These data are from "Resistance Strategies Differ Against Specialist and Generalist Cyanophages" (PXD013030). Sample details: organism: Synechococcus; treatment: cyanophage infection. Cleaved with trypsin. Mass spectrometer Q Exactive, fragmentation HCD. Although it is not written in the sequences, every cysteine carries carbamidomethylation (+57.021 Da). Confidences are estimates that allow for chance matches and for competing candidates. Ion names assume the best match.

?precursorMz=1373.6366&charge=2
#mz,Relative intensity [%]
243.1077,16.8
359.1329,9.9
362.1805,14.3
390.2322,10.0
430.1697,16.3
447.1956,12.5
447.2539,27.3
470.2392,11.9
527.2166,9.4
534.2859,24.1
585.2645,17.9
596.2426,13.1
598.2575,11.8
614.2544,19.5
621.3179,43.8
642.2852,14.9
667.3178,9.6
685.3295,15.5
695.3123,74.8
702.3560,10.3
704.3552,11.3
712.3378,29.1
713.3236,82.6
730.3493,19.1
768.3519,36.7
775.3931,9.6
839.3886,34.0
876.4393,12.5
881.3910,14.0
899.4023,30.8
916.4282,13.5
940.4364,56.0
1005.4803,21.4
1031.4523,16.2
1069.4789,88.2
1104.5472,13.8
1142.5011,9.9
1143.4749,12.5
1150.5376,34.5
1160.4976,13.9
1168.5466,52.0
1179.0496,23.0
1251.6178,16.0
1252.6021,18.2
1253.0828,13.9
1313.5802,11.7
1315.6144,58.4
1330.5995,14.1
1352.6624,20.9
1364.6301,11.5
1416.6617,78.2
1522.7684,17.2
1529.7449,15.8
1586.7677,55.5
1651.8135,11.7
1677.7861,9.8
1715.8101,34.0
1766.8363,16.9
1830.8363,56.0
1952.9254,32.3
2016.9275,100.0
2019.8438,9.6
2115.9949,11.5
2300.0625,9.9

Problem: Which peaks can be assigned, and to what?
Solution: 390.23 (y4), 447.25 (y5 +G), 534.29 (y6 +S), 621.32 (y7 +S), 768.35 (y8 +M(ox)), 839.39 (y9 +A), 940.44 (y10 +T), 1069.48 (y11 +E), 1168.55 (y12 +V), 1315.61 (y13 +F), 1416.66 (y14 +T), 1529.74 (y15 +L), 1586.77 (y16 +G), 1715.81 (y17 +E), 1830.84 (y18 +D), 2016.93 (y19 +W), 2115.99 (y20 +V), 1150.54 (y22++ +PS), 1179.05 (y23++ +G), 243.11 (b3 +AGN), 447.20 (b5 +FG), 730.35 (b8 +PSV), 916.43 (b9 +W), 1031.45 (b10 +D), 1160.50 (b11 +E), 1330.60 (b13 +GL), 1677.79 (b16 +TFV), 704.36 (y8-CH4SO), 775.39 (y9-CH4SO), 876.44 (y10-CH4SO), 1005.48 (y11-CH4SO), 1104.55 (y12-CH4SO), 1251.62 (y13-CH4SO), 1352.66 (y14-CH4SO), 1522.77 (y16-CH4SO), 1651.81 (y17-CH4SO), 1766.84 (y18-CH4SO), 1952.93 (y19-CH4SO), 430.17 (b5-NH3), 614.25 (b7-NH3), 712.34 (b8-H2O), 713.32 (b8-NH3), 899.40 (b9-NH3), 1143.47 (b11-NH3), 1313.58 (b13-NH3), 702.36 (a8), 1364.63 (parent-H2O++), 470.24 (internal PSVW), 585.26 (internal PSVWD)

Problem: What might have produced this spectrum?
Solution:
1. AGNFGPSVWDEGLTFVETAM(ox)SSGGSVK - confident